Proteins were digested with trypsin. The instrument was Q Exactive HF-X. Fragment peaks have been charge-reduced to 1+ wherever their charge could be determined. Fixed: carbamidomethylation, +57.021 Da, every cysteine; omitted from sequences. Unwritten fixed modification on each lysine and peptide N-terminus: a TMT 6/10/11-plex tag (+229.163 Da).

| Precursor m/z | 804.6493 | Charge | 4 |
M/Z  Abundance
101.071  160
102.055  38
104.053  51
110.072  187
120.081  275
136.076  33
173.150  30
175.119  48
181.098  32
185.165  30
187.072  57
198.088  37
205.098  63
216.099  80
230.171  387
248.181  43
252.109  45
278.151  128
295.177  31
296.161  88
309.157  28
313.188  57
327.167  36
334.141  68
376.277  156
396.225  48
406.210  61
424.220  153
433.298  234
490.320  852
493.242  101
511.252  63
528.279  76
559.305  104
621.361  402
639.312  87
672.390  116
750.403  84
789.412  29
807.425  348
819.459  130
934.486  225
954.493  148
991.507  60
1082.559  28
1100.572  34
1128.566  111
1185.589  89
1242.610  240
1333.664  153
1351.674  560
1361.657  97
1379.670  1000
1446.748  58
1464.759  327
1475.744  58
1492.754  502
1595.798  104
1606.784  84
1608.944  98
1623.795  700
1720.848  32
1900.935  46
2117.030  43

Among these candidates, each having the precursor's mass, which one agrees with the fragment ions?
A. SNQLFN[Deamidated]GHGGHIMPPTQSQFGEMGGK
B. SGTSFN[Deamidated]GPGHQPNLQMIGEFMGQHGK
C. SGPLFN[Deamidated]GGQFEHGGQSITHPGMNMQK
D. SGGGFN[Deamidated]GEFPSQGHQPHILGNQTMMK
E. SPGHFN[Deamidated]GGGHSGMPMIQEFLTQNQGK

(A)

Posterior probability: 99%
What each peak is: 376.277 [y1 +K]; 433.298 [y2 +G]; 490.320 [y3 +G]; 621.361 [y4 +M]; 750.403 [y5 +E]; 807.425 [y6 +G]; 954.493 [y7 +F]; 1082.559 [y8 +Q]; 559.305 [b3 +SNQ]; 672.390 [b4 +L]; 819.459 [b5 +F]; 934.486 [b6 +N[Deamidated]]; 991.507 [b7 +G]; 1128.566 [b8 +H]; 1185.589 [b9 +G]; 1242.610 [b10 +G]; 1379.670 [b11 +H]; 1492.754 [b12 +I]; 1623.795 [b13 +M]; 1720.848 [b14 +P]; 789.412 [y6-H2O]; 1361.657 [b11-H2O]; 1900.935 [b16-H2O]; 2117.030 [b18-NH3]; 1100.572 [a8]; 1351.674 [a11]; 1464.759 [a12]; 1595.798 [a13]; 187.072 [int(GE)]; 198.088 [int(QS-H2O)]; 205.098 [int(FG)]; 216.099 [int(QS)]; 252.109 [int(GHG)]; 278.151 [int(PPT-H2O)]; 296.161 [int(PPT)]; 309.157 [int(PTQ-H2O)]; 327.167 [int(PTQ)]; 334.141 [int(FGE)]; 424.220 [int(PPTQ)]; 511.252 [int(PPTQS)]; 639.312 [int(PPTQSQ)]; 101.071 [immonium Q]; 102.055 [immonium E]; 104.053 [immonium M]; 110.072 [immonium H]; 120.081 [immonium F]; 230.171 [cleaved tag]